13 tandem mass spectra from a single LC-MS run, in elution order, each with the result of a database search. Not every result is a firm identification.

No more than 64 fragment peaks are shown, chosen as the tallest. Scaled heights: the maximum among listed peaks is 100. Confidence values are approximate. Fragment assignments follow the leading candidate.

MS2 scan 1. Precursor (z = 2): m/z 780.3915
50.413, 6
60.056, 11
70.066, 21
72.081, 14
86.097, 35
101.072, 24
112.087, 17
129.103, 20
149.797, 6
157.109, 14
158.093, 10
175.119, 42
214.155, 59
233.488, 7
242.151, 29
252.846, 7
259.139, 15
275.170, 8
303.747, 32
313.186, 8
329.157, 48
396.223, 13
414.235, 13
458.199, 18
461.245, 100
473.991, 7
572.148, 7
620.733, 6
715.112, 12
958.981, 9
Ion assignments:
* 72.08 = immonium V
* 86.10 = immonium L/I
* 112.09 = immonium R-NH3
* 157.11 = y1-H2O
* 158.09 = y1-NH3
* 175.12 = y1
* 259.14 = y2-NH3
* 329.16 = b3
* 458.20 = b4
* 461.25 = y4
Peptide: RGDEAGVVSLDNATR (fairly confident, 85%)
Precursor error: -1.0 ppm | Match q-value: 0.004

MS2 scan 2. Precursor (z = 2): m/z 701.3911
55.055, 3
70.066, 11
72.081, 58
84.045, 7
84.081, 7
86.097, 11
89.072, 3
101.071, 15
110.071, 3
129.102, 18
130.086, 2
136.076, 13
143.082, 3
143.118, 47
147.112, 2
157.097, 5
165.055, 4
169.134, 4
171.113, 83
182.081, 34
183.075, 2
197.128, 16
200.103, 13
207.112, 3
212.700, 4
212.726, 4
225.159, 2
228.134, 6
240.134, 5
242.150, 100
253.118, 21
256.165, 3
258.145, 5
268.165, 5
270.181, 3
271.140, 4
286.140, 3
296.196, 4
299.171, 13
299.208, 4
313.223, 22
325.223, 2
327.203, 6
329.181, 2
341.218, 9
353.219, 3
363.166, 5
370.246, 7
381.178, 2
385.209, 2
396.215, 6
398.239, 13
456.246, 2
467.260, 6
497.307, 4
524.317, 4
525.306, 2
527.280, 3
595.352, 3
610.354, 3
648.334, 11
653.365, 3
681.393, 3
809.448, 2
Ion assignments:
* 70.07 = immonium P
* 72.08 = immonium V
* 84.05 = immonium E-H2O
* 84.08 = immonium K-NH3
* 101.07 = immonium Q
* 129.10 = internal-VG-CO
* 136.08 = immonium Y
* 143.08 = internal-AA
* 143.12 = a2
* 157.10 = internal-VG
* 169.13 = internal-PV-CO
* 171.11 = b2
* 182.08 = y1
* 197.13 = internal-PV
* 200.10 = internal-AQ
* 228.13 = internal-AVG
* 240.13 = internal-EK-H2O
* 242.15 = b3
* 253.12 = y2
* 256.17 = internal-VGV
* 258.15 = internal-EK
* 268.17 = internal-PVA
* 271.14 = internal-AQA
* 286.14 = internal-GVE
* 299.17 = internal-VAQ
* 313.22 = a4
* 325.22 = internal-KPV
* 327.20 = internal-AVGV
* 341.22 = b4
* 363.17 = y3-H2O
* 370.25 = a5
* 381.18 = y3
* 385.21 = internal-VGVE
* 398.24 = b5
* 467.26 = internal-PVAQA
* 497.31 = b6
* 648.33 = y6
Peptide: VAAVGVEKPVAQAY (confident, 99%)
Precursor error: +0.9 ppm | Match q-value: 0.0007

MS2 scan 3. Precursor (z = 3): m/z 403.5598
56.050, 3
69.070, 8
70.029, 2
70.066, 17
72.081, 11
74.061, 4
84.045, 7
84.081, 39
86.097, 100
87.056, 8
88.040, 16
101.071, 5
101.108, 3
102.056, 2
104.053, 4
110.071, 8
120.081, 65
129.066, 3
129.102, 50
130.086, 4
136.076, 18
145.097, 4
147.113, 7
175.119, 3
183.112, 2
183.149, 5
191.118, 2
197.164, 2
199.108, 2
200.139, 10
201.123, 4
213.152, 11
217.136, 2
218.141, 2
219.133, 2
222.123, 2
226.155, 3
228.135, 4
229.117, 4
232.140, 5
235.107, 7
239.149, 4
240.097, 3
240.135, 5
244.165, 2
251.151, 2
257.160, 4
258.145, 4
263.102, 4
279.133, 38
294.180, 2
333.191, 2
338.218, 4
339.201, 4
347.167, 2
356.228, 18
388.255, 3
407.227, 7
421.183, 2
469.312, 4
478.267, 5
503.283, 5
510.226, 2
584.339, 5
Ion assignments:
* 70.07 = immonium P
* 72.08 = immonium V
* 84.05 = immonium Q-NH3
* 84.08 = immonium K-NH3
* 86.10 = immonium L/I
* 88.04 = immonium D
* 101.07 = immonium Q
* 101.11 = a1
* 120.08 = b2-H2O++
* 136.08 = immonium Y
* 200.14 = internal-AK
* 201.12 = internal-ID-CO
* 226.16 = b4-H2O++
* 228.14 = internal-QV
* 229.12 = internal-ID
* 235.11 = internal-DF-CO
* 239.15 = b2-H2O
* 240.14 = b2-NH3
* 257.16 = b2
* 263.10 = internal-DF
* 279.13 = y2
* 338.22 = b3-H2O
* 339.20 = b3-NH3
* 356.23 = b3
* 407.23 = y3
* 469.31 = b4
* 478.27 = y4
* 584.34 = b5
Peptide: KQVIDFAKPY (confident, 99%)
Precursor error: -2.1 ppm | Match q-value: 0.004

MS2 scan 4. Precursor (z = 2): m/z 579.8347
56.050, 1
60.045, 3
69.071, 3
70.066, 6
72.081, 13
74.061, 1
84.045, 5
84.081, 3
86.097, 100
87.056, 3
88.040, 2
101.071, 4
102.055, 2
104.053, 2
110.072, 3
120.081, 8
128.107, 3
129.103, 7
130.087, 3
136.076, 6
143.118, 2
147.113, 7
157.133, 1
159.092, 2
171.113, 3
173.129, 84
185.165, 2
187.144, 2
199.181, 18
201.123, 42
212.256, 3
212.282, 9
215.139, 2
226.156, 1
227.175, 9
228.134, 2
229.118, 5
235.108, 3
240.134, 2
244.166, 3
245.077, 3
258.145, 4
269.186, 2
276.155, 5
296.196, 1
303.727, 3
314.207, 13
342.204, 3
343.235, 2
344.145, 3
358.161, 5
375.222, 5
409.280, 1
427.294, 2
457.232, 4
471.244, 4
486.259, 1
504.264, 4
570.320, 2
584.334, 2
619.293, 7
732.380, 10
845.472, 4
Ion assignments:
* 60.05 = a1
* 72.08 = immonium V
* 84.05 = immonium E-H2O
* 84.08 = immonium K-NH3
* 86.10 = immonium L/I
* 88.04 = immonium D
* 102.06 = immonium E
* 129.10 = y1-H2O
* 130.09 = y1-NH3
* 147.11 = y1
* 173.13 = a2
* 199.18 = internal-II-CO
* 201.12 = b2
* 227.18 = internal-II
* 229.12 = internal-LD
* 245.08 = internal-DE
* 258.15 = y2-H2O
* 276.16 = y2
* 296.20 = b3-H2O
* 314.21 = b3
* 342.20 = internal-LLD
* 344.15 = internal-DEV
* 358.16 = internal-LDE
* 375.22 = y3
* 409.28 = b4-H2O
* 427.29 = b4
* 457.23 = internal-LDEV
* 471.24 = internal-LLDE
* 486.26 = y4-H2O
* 504.26 = y4
* 619.29 = y5
* 732.38 = y6
* 845.47 = y7
Peptide: SIILLDEVEK (confident, 99%)
Precursor error: +0.4 ppm | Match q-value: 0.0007

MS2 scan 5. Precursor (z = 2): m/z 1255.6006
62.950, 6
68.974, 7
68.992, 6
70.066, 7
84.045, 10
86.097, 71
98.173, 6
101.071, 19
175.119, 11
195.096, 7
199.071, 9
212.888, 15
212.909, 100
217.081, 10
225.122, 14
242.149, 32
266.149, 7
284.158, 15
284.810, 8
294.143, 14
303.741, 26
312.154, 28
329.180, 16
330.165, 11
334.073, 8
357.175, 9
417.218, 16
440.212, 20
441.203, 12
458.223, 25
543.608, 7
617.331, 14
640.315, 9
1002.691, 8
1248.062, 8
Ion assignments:
* 70.07 = immonium P
* 84.05 = immonium E-H2O
* 86.10 = immonium L/I
* 101.07 = immonium Q
* 175.12 = y1
* 199.07 = b2-H2O
* 217.08 = b2
* 312.15 = b3-H2O
* 329.18 = internal-SIQ
* 330.17 = b3
* 357.18 = internal-QID
* 417.22 = y3
* 440.21 = b4-H2O
* 458.22 = b4
* 617.33 = y5
Peptide: ESIQIDTPDEYSSTVIDSLNQR (fairly confident, 90%)
Precursor error: +1.8 ppm | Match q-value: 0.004

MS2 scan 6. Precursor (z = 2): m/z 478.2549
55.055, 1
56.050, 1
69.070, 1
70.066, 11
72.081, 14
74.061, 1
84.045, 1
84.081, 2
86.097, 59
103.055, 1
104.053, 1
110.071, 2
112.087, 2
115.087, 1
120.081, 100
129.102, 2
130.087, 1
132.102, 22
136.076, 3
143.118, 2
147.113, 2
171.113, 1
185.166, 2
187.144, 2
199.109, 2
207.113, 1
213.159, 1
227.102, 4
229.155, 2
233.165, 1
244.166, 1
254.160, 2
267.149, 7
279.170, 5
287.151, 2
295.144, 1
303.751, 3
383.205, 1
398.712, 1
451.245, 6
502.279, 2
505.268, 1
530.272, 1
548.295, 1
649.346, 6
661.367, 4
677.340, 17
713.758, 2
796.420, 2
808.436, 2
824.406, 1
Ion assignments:
* 70.07 = immonium P
* 84.05 = immonium E-H2O
* 86.10 = immonium L/I
* 112.09 = immonium R-NH3
* 120.08 = immonium F
* 132.10 = y1
* 199.11 = internal-PE-CO
* 227.10 = internal-PE
* 254.16 = internal-RP
* 267.15 = a2
* 279.17 = y2
* 295.14 = b2
* 383.21 = internal-RPE
* 451.25 = b3
* 505.27 = y4
* 530.27 = internal-FRPE
* 548.30 = b4
* 649.35 = a5
* 661.37 = y5
* 677.34 = b5
* 796.42 = a6
* 808.44 = y6
* 824.41 = b6
Peptide: FFRPEFL (confident, 98%)
Precursor error: -1.1 ppm | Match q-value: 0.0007

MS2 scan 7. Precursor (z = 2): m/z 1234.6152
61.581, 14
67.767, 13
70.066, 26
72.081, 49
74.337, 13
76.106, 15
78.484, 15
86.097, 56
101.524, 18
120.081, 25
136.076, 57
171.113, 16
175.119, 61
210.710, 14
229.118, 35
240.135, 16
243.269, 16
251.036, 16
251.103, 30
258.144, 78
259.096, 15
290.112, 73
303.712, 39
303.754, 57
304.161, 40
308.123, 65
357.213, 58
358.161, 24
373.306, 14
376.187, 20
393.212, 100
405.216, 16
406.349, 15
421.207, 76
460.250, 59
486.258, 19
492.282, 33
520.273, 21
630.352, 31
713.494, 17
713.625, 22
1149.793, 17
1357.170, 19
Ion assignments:
* 70.07 = immonium P
* 72.08 = immonium V
* 86.10 = immonium L/I
* 120.08 = immonium F
* 136.08 = immonium Y
* 171.11 = internal-GL
* 175.12 = y1
* 229.12 = internal-VE
* 240.14 = internal-SGL-H2O
* 251.10 = b2
* 258.14 = internal-SGL
* 290.11 = b3-H2O
* 304.16 = y2
* 308.12 = b3
* 357.21 = internal-SGLV
* 358.16 = internal-VEE
* 393.21 = a4
* 421.21 = b4
* 460.25 = y4
* 492.28 = a5
* 520.27 = b5
* 630.35 = y6
Peptide: YSGLVEEFGGPETPGIGFGLGVER via the M+1 peak (fairly confident, 90%)
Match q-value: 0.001

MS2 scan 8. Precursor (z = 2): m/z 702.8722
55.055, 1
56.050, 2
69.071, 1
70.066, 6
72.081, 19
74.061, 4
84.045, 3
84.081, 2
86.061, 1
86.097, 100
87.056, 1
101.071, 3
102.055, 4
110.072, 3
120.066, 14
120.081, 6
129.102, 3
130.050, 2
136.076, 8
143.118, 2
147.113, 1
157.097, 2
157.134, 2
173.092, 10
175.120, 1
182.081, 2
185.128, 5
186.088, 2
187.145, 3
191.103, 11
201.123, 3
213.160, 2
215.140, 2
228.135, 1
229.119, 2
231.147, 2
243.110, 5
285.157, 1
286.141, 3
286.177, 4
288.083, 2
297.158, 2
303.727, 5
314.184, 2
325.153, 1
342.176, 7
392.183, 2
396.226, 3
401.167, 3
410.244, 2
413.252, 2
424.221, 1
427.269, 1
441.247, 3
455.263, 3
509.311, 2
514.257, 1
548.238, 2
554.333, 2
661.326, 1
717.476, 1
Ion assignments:
* 72.08 = immonium V
* 74.06 = immonium T
* 84.05 = immonium Q-NH3
* 86.10 = immonium L/I
* 101.07 = immonium Q
* 102.06 = y1-H2O
* 120.07 = y1
* 120.08 = immonium F
* 129.10 = a2
* 157.10 = b2
* 157.13 = internal-LA-CO
* 173.09 = y2-H2O
* 185.13 = internal-LA
* 186.09 = internal-GQ
* 191.10 = y2
* 213.16 = internal-VL
* 228.14 = internal-QV
* 243.11 = internal-GGQ
* 285.16 = internal-GQV
* 286.14 = internal-DGL
* 286.18 = y3-H2O
* 288.08 = internal-DDG
* 314.18 = a4
* 325.15 = b4-NH3
* 342.18 = b4
* 401.17 = internal-DDGL
* 413.25 = a5
* 424.22 = b5-NH3
* 441.25 = b5
* 554.33 = b6
Peptide: VGGQVLFDDGLLAT (leaning, 80%)

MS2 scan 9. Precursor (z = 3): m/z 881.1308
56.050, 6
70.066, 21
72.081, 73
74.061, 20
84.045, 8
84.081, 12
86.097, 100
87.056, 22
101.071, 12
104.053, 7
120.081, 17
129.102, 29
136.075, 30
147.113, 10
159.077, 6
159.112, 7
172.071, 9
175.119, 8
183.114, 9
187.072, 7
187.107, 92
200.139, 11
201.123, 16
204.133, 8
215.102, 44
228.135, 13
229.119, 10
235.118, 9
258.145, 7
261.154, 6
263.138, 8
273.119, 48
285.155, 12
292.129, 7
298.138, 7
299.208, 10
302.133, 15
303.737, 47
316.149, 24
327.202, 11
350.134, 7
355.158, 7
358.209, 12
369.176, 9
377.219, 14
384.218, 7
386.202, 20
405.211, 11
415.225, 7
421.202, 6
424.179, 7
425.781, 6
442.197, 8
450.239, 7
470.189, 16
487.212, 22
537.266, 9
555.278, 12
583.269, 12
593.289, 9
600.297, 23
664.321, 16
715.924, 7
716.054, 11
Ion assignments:
* 70.07 = immonium P
* 72.08 = immonium V
* 74.06 = y1++
* 84.08 = immonium K-NH3
* 86.10 = immonium L/I
* 87.06 = immonium N
* 104.05 = immonium M
* 129.10 = y1-H2O
* 147.11 = y1
* 159.08 = internal-TG
* 172.07 = internal-GN
* 183.11 = internal-VT-H2O
* 187.11 = a2
* 200.14 = internal-NI-CO
* 201.12 = internal-VT
* 204.13 = y2
* 215.10 = b2
* 228.14 = internal-NI
* 229.12 = internal-DL
* 235.12 = internal-PH
* 258.15 = internal-VTG
* 273.12 = internal-TGN
* 285.16 = internal-GNI
* 298.14 = b3-H2O
* 302.13 = internal-SVD
* 316.15 = b3
* 327.20 = internal-NIV
* 355.16 = b4-H2O
* 386.20 = internal-TGNI
* 470.19 = b5-NH3
* 487.21 = b5
* 583.27 = b6-NH3
* 593.29 = y7
* 600.30 = b6
* 664.32 = y8
Peptide: DVTGNIVSVDLSAMPHLLIAGSTGSGK via the M+2 peak (fairly confident, 90%)
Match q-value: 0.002

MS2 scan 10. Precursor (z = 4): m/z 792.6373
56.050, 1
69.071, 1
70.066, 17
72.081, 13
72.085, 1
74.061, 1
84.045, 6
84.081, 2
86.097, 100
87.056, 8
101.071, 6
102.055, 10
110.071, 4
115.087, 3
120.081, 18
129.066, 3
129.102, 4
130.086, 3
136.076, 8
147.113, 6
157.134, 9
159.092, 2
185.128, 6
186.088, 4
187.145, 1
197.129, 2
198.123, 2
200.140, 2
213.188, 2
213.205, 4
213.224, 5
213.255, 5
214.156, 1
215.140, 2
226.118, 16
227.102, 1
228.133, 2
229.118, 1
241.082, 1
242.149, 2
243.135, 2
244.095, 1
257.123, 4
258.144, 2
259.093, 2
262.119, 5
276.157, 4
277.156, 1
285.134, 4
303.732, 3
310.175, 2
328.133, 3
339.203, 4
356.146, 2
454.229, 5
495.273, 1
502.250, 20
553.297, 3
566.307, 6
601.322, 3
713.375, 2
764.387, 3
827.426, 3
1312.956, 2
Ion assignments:
* 70.07 = immonium P
* 72.08 = immonium V
* 74.06 = y1++
* 84.05 = immonium E-H2O
* 84.08 = immonium K-NH3
* 86.10 = immonium L/I
* 87.06 = immonium N
* 101.07 = immonium Q
* 102.06 = immonium E
* 110.07 = immonium H
* 120.08 = immonium F
* 129.10 = y1-H2O
* 130.09 = y1-NH3
* 136.08 = immonium Y
* 147.11 = y1
* 157.13 = internal-LA-CO
* 185.13 = internal-LA
* 198.12 = internal-PQ-CO
* 200.14 = internal-NL-CO
* 214.16 = internal-QI-CO
* 226.12 = internal-PQ
* 228.13 = internal-NL
* 229.12 = internal-ID
* 241.08 = internal-EE-H2O
* 242.15 = internal-QI
* 259.09 = internal-EE
* 262.12 = internal-FN
* 285.13 = b2
* 310.18 = y2
* 339.20 = internal-LPQ
* 454.23 = internal-PQID
* 495.27 = b4
* 553.30 = internal-PQIDV
* 566.31 = b5
* 713.38 = b6
* 827.43 = b7
Peptide: HFPLAFNLLPQIDVFEEEGYTHEEYK via the M+2 peak (leaning, 75%)

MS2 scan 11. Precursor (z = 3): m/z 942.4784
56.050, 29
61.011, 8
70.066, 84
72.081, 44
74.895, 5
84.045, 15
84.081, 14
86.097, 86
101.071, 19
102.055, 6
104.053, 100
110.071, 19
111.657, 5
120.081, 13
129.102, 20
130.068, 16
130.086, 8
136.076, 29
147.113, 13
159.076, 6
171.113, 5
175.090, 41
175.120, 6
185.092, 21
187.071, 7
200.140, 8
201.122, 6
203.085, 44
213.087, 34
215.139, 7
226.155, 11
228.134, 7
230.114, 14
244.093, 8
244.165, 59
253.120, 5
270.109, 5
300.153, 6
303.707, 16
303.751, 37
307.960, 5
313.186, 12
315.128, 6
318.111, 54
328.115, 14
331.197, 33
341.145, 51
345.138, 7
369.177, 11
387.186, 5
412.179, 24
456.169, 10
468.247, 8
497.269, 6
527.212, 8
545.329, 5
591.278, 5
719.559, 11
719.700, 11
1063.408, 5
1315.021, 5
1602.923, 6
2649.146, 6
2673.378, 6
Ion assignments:
* 70.07 = immonium P
* 84.05 = immonium Q-NH3
* 84.08 = immonium K-NH3
* 86.10 = immonium L/I
* 101.07 = immonium Q
* 104.05 = immonium M
* 110.07 = immonium H
* 120.08 = immonium F
* 129.10 = y1-H2O
* 130.09 = y1-NH3
* 147.11 = y1
* 159.08 = internal-AD-CO
* 171.11 = internal-GL
* 175.09 = a2
* 185.09 = internal-SP
* 187.07 = internal-AD
* 201.12 = internal-LS
* 203.09 = b2
* 213.09 = internal-DP
* 215.14 = internal-LT
* 226.16 = y2-H2O
* 244.09 = internal-DQ
* 244.17 = y2
* 300.15 = internal-ADL
* 313.19 = y3-H2O
* 315.13 = internal-DQA
* 318.11 = b3
* 328.12 = internal-DPD
* 331.20 = y3
* 341.15 = internal-PDQ
* 412.18 = internal-PDQA
* 456.17 = internal-DPDQ
* 545.33 = y5
Peptide: MADPDQALQFADLAGHLDGLSLTLSPK via the M+1 peak (tentative, 60%)

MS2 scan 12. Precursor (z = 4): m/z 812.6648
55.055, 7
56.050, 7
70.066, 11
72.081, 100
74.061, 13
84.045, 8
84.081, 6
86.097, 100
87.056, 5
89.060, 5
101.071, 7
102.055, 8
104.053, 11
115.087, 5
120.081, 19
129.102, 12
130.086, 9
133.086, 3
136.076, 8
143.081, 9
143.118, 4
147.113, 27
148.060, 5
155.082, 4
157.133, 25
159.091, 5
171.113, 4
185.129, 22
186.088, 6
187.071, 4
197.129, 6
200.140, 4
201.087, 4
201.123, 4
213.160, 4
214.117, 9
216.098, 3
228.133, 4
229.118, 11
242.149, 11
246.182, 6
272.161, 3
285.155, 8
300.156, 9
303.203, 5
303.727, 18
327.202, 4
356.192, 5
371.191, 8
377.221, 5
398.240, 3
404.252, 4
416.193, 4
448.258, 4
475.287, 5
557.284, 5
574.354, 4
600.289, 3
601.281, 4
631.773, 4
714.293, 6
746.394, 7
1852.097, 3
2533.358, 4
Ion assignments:
* 72.08 = immonium V
* 74.06 = y1++
* 84.05 = immonium E-H2O
* 84.08 = immonium K-NH3
* 86.10 = immonium L/I
* 87.06 = immonium N
* 102.06 = immonium E
* 104.05 = immonium M
* 115.09 = a2
* 120.08 = immonium F
* 129.10 = y1-H2O
* 130.09 = y1-NH3
* 143.08 = b2
* 143.12 = internal-AV-CO
* 147.11 = y1
* 157.13 = internal-AL-CO
* 171.11 = internal-AV
* 185.13 = internal-AL
* 186.09 = internal-NA
* 187.07 = internal-EG
* 201.09 = internal-EA
* 201.12 = internal-VE-CO
* 213.16 = internal-LV
* 214.12 = internal-VN
* 216.10 = internal-GGT
* 228.13 = internal-VAG
* 229.12 = internal-VE
* 242.15 = b3
* 246.18 = y2
* 272.16 = internal-VAT
* 285.16 = internal-VNA
* 300.16 = internal-AVE
* 303.20 = y3
* 327.20 = internal-LVN
* 371.19 = b4
* 398.24 = internal-ALVN
* 404.25 = y4
* 416.19 = internal-VNAM
* 475.29 = y5
* 574.35 = y6
* 746.39 = y8
Peptide: AAVEEGFVAGGGTALVNAMAAAAAVEATGDVATGVK via the M+1 peak (fairly confident, 90%)
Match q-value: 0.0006

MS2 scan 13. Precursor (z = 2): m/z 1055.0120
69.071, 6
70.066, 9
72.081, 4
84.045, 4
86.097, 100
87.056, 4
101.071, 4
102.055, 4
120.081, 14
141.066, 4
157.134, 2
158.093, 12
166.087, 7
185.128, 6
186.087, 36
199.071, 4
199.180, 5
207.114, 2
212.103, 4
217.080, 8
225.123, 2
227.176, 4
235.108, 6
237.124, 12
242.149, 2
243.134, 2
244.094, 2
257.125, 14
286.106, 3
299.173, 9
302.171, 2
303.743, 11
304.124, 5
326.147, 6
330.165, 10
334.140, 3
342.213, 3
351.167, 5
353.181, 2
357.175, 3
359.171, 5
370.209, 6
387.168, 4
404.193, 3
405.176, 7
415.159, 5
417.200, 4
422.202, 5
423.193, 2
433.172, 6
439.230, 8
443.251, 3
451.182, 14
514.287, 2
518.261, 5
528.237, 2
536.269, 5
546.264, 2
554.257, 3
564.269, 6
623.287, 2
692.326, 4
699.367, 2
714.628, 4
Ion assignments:
* 70.07 = immonium P
* 84.05 = immonium E-H2O
* 86.10 = immonium L/I
* 87.06 = immonium N
* 101.07 = immonium Q
* 102.06 = immonium E
* 120.08 = immonium F
* 157.13 = internal-IA-CO
* 158.09 = internal-AN-CO
* 166.09 = y1
* 185.13 = internal-IA
* 186.09 = internal-AN
* 199.07 = internal-SE-H2O
* 199.18 = internal-II-CO
* 207.11 = a2
* 212.10 = internal-PN
* 217.08 = internal-SE
* 225.12 = internal-EI-H2O
* 227.18 = internal-II
* 235.11 = b2
* 237.12 = y2
* 242.15 = internal-IQ
* 243.13 = internal-EI
* 244.09 = internal-QD
* 257.13 = internal-ANA
* 299.17 = internal-IAN
* 326.15 = internal-PNN
* 330.17 = internal-SEI
* 334.14 = y3-NH3
* 351.17 = y3
* 357.18 = internal-IQD
* 370.21 = internal-IANA
* 404.19 = y4-H2O
* 405.18 = y4-NH3
* 417.20 = internal-SSEI
* 422.20 = y4
* 433.17 = b4-H2O
* 439.23 = internal-PNNI
* 443.25 = internal-ISEI
* 451.18 = b4
* 518.26 = y5-NH3
* 536.27 = a5
* 564.27 = b5
* 692.33 = b6
Peptide: FSSEIQDPNNISEIIANAF (fairly confident, 90%)
Precursor error: +1.5 ppm | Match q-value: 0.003

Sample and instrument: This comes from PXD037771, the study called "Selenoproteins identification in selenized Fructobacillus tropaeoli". The sample was prepared from Fructobacillus tropaeoli. The study examines how the lactic acid bacterium Fructobacillus tropaeoli CRL 2034 makes selenoproteins. Cells were grown with 0 or 5 ppm selenium, and their cell-free extracts were separated by size-exclusion chromatography with selenium detection by ICP-MS. The main selenium peak was then digested and analysed by shotgun proteomics. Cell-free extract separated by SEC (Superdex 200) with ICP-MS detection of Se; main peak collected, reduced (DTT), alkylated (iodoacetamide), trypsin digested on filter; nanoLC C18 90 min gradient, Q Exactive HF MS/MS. The sample: strain: CRL 2034; material: cell-free extract; medium: MRSf; time: 24 h growth; extract: size-exclusion chromatography selenium peak fraction, trypsin digest. Proteins were cut into peptides with trypsin. MS/MS on Q Exactive HF, fragmentation by HCD.